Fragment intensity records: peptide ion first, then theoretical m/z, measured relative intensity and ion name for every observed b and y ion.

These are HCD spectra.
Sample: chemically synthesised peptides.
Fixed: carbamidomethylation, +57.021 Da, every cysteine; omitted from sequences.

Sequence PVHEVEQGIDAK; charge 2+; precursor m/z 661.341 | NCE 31
147.113: 177 = y1
197.128: 62 = b2
218.150: 245 = y2
333.177: 116 = y3
334.187: 123 = b3
463.230: 141 = b4
503.282: 52 = y5
552.770: 39 = b10++
562.298: 70 = b5
563.280: 999 = y10++
612.815: 132 = y11++
631.341: 43 = y6
691.341: 41 = b6
760.384: 98 = y7
819.400: 52 = b7
859.452: 157 = y8
876.421: 82 = b8
988.495: 233 = y9
989.505: 95 = b9
1104.532: 136 = b10
1125.553: 123 = y10

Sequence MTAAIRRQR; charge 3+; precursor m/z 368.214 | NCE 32
175.119: 846 = y1
400.254: 280 = y6++
435.773: 875 = y7++
486.297: 999 = y8++

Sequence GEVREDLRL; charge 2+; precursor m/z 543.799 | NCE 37
132.102: 65 = y1
187.071: 174 = b2
286.140: 24 = b3
288.203: 981 = y2
323.182: 2 = y5++
343.659: 8 = b6++
401.287: 922 = y3
442.241: 96 = b4
450.767: 371 = y7++
478.251: 70 = b8++
516.314: 53 = y4
571.283: 39 = b5
645.357: 103 = y5
686.310: 999 = b6
799.394: 64 = b7

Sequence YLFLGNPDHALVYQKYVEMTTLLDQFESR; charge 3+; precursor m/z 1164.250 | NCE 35
175.119: 168 = y1
262.151: 285 = y2
277.155: 999 = b2
391.194: 90 = y3
424.223: 500 = b3
537.307: 40 = b4
538.262: 122 = y4
594.329: 44 = b5
621.319: 54 = b11++
666.321: 860 = y5
708.372: 45 = b6
752.385: 35 = b13++
781.348: 358 = y6
894.432: 367 = y7
930.464: 55 = y15++
961.994: 136 = b16++
1007.516: 310 = y8
1011.528: 62 = b17++
1057.510: 62 = b9
1108.563: 400 = y9
1128.547: 182 = b10
1209.611: 531 = y10
1217.620: 43 = y20++
1241.631: 220 = b11
1242.617: 135 = b21++
1286.149: 73 = y21++
1340.651: 694 = y11
1355.701: 51 = b23++
1392.189: 72 = y23++
1469.694: 595 = y12
1477.721: 67 = y25++
1503.763: 121 = b13
1568.762: 395 = y13
1631.822: 110 = b14
1731.826: 235 = y14
1859.921: 59 = y15

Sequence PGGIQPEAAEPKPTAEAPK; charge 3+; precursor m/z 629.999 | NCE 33
147.113: 494 = y1
155.081: 371 = b2
212.103: 611 = b3
244.166: 808 = y2
258.145: 56 = y5++
315.203: 195 = y3
325.187: 338 = b4
357.195: 63 = y7++
444.245: 139 = y4
453.246: 519 = b5
469.769: 185 = y9++
515.282: 94 = y5
605.327: 141 = y12++
616.330: 72 = y6
669.849: 65 = y13++
679.341: 118 = b7
713.383: 607 = y7
718.375: 999 = y14++
750.378: 135 = b8
782.404: 109 = y15++
787.396: 91 = b16++
821.415: 153 = b9
822.915: 318 = b17++
867.457: 100 = y17++
895.968: 259 = y18++
938.531: 482 = y9
950.458: 197 = b10
1047.510: 87 = b11
1138.610: 95 = y11
1209.647: 103 = y12
1435.743: 135 = y14

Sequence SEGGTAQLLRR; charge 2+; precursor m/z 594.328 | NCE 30
175.119: 336 = y1
217.082: 187 = b2
274.103: 43 = b3
331.125: 27 = b4
331.220: 32 = y2
378.746: 36 = y6++
429.269: 14 = y7++
432.173: 24 = b5
444.304: 27 = y3
457.780: 38 = y8++
486.291: 999 = y9++
550.812: 40 = y10++
557.388: 20 = y4
685.447: 23 = y5
744.352: 10 = b8
756.484: 35 = y6
1013.537: 231 = b10

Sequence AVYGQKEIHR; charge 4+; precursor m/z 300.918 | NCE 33
171.113: 61 = b2
175.119: 999 = y1
312.178: 405 = y2
425.262: 463 = y3
434.243: 60 = y7++
554.305: 604 = y4
682.399: 479 = y5

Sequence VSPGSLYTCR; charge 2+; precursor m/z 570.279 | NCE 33
175.119: 29 = y1
187.108: 81 = b2
335.150: 21 = y2
341.182: 3 = b4
356.676: 3 = y5++
400.192: 3 = y6++
428.214: 3 = b5
436.197: 118 = y3
477.229: 999 = y8++
520.745: 70 = y9++
541.298: 3 = b6
599.261: 275 = y4
712.345: 109 = y5
799.377: 178 = y6
856.398: 353 = y7
953.451: 218 = y8
1040.483: 21 = y9

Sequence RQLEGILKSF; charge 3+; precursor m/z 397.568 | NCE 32
166.086: 239 = y1
285.167: 999 = b2
381.213: 415 = y3
398.251: 974 = b3
494.297: 244 = y4
527.294: 349 = b4
584.315: 888 = b5

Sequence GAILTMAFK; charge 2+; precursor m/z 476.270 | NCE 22
129.066: 95 = b2
147.113: 35 = y1
242.150: 464 = b3
294.181: 46 = y2
355.234: 93 = b4
355.699: 21 = y6++
365.218: 45 = y3
412.241: 423 = y7++
447.760: 8 = y8++
456.282: 31 = b5
496.259: 117 = y4
587.322: 6 = b6
597.307: 769 = y5
658.359: 10 = b7
710.391: 999 = y6
823.475: 216 = y7

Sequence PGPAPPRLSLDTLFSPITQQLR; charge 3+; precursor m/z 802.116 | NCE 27
155.081: 73 = b2
175.119: 42 = y1
252.134: 52 = b3
288.203: 18 = y2
323.171: 222 = b4
416.262: 29 = y3
420.224: 19 = b5
428.256: 471 = y7++
471.772: 143 = y8++
493.793: 23 = b10++
544.320: 66 = y4
545.306: 41 = y9++
551.306: 158 = b11++
601.830: 377 = b12++
645.368: 235 = y5
658.372: 402 = b13++
731.906: 239 = b14++
758.452: 92 = y6
766.428: 81 = y13++
775.422: 224 = b15++
786.462: 23 = b8
855.505: 999 = y7
873.494: 15 = b9
880.491: 43 = b17++
942.537: 647 = y8
944.536: 41 = y16++
986.578: 34 = b10
993.063: 26 = y17++
1041.589: 411 = y18++
1077.108: 57 = y19++
1089.605: 519 = y9
1101.605: 65 = b11
1125.634: 83 = y20++
1154.145: 188 = y21++
1202.653: 128 = b12
1202.689: 128 = y10
1303.737: 55 = y11
1315.737: 187 = b13
1462.805: 90 = b14
1531.848: 61 = y13
1549.837: 48 = b15

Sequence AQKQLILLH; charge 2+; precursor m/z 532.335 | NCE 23
156.077: 999 = y1
200.103: 240 = b2
269.161: 122 = y2
328.198: 62 = b3
382.245: 155 = y3
432.787: 421 = y7++
456.257: 79 = b4
495.329: 98 = y4
496.816: 61 = y8++
569.341: 73 = b5
608.413: 106 = y5
682.425: 120 = b6
736.472: 248 = y6
795.509: 143 = b7
864.567: 320 = y7
908.593: 237 = b8

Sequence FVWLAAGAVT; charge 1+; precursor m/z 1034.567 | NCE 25
433.223: 237 = b3
489.267: 67 = y6
546.307: 163 = b4
602.351: 43 = y7
617.345: 319 = b5
688.382: 283 = b6
745.403: 429 = b7
788.430: 174 = y8
816.440: 999 = b8
915.509: 491 = b9